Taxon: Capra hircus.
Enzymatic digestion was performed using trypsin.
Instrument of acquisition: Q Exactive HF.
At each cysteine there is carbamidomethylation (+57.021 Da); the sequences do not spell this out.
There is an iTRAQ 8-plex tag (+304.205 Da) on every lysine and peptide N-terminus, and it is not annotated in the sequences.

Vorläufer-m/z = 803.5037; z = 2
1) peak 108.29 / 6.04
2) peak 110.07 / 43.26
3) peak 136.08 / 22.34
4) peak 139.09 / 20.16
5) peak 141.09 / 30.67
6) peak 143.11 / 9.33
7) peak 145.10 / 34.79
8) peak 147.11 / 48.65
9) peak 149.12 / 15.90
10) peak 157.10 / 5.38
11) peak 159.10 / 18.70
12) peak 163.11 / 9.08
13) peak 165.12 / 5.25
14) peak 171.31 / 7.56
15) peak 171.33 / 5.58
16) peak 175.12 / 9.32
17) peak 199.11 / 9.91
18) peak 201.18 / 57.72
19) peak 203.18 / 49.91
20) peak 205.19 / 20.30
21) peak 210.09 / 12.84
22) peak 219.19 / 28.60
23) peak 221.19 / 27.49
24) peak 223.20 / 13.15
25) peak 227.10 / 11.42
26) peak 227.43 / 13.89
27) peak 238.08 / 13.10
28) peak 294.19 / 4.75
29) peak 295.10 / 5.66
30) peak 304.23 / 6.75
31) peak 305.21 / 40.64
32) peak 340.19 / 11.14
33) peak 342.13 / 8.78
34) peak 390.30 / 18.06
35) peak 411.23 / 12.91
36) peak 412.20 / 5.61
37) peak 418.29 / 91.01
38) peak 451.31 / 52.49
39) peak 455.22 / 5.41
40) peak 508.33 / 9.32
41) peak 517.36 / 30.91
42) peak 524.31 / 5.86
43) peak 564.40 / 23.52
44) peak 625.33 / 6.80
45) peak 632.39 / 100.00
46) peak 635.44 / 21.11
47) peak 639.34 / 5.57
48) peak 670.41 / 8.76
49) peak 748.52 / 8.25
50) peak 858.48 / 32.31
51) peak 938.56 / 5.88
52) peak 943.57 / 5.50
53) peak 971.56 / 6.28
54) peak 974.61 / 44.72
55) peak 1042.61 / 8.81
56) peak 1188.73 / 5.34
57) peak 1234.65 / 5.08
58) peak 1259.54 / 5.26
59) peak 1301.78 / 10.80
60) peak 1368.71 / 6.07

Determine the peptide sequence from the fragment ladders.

The precursor, m/z 803.5037 with charge state 2+, has neutral mass 1604.993 Da.

Reading the y ions from the C-terminus, with water plus a proton (19.018) as the start:
y1 451.31: +432.29 = K(+304.21)
y2 564.40: +113.09 = L/I
y3 635.44: +71.04 = A
y4 748.52: +113.08 = L/I
y6 974.61: +226.09 = a gap that could be E + P
Final y -> MH+: 631.39 = a gap of unknown composition

Series: b; read from: N-terminus; start: a proton (1.007):
b1 418.29: +417.28 = L/I with the terminal +304.21
b2 517.36: +99.07 = V
b3 632.39: +115.03 = D
b5 858.48: +226.09 = a gap that could be E + P
b6 971.56: +113.08 = L/I
b7 1042.61: +71.05 = A
Difference between MH+ less water and the last b ion: 545.38 = a gap that could be K(+304.21) + L/I

Putting the steps together: LVD<gap 226.09>LALK. This is not a full sequence. L = Leu or Ile.

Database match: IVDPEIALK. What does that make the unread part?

226.09 = PE (calculated 226.095)
Total: 1604.996 Da calculated, 1604.993 Da from the precursor.

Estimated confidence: confident
Fragment annotation: internal-PEI = 340.19, a1 = 390.30, internal-PEIA = 411.23, b1 = 418.29, y1 = 451.31, b2 = 517.36, internal-PEIAL = 524.31, y2 = 564.40, b3 = 632.39, y3 = 635.44, y4 = 748.52, b5 = 858.48, a6 = 943.57, b6 = 971.56, y6 = 974.61, b7 = 1042.61, y8 = 1188.73